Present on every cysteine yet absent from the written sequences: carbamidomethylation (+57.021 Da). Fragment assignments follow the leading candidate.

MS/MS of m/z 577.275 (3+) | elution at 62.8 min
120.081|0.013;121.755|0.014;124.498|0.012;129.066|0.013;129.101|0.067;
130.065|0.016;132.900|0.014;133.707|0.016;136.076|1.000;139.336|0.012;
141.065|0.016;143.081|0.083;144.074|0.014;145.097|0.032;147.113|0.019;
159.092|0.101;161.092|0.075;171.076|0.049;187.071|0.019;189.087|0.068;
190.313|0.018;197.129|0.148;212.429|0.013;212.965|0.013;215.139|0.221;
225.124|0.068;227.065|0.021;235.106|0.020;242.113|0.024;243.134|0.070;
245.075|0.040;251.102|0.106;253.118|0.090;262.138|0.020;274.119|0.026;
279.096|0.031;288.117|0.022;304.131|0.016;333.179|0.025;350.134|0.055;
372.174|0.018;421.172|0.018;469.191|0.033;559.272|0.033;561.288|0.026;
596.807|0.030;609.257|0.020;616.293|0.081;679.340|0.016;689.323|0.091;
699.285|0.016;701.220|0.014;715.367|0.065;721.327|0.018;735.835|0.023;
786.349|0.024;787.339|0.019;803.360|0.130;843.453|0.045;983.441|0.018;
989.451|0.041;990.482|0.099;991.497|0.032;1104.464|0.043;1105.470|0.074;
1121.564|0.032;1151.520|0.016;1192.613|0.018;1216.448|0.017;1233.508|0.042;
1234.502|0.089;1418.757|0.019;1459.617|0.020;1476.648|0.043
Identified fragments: Imm-F at 120.081, y1-H2O at 129.101, Imm-Y at 136.076, y1 at 147.113, a2 at 161.092, b2-H2O at 171.076, int(AD) at 187.071, b2 at 189.087, int(YA) at 235.106, b3-H2O at 242.113, int(DY-CO) at 251.102, y2 at 262.138, int(DY) at 279.096, int(TAD) at 288.117, y3 at 333.179, int(ADY) at 350.134, int(ADYA) at 421.172, y5 at 559.272, y10 2+ at 561.288, y11 2+ at 596.807, b6 at 609.257, y6 at 616.293, y7 at 715.367, y8 at 843.453, y10 at 1121.564, y11 at 1192.613
Candidates, best first:
#1 STADYAMFKVGPEADK 0.99
PTMs: none
Chemical formula: C76H116N18O26S
Calculated monoisotopic mass: 1728.8029 Da
Intensity explained: 49%
Source protein: Fibrinogen gamma chain (FGG, P02679)
Neutral mass: 1728.803 Da
Cleavage: one end was not made by the enzyme

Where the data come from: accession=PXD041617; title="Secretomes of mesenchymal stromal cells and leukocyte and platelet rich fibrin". Taxonomy: Homo sapiens. Conditions of this sample: material: L-PRF conditioned medium; extract: conditioned medium, 3 kDa ultrafiltration. Proteins were proteolysed with trypsin. Instrument = LTQ Orbitrap Elite; fragmentation = HCD.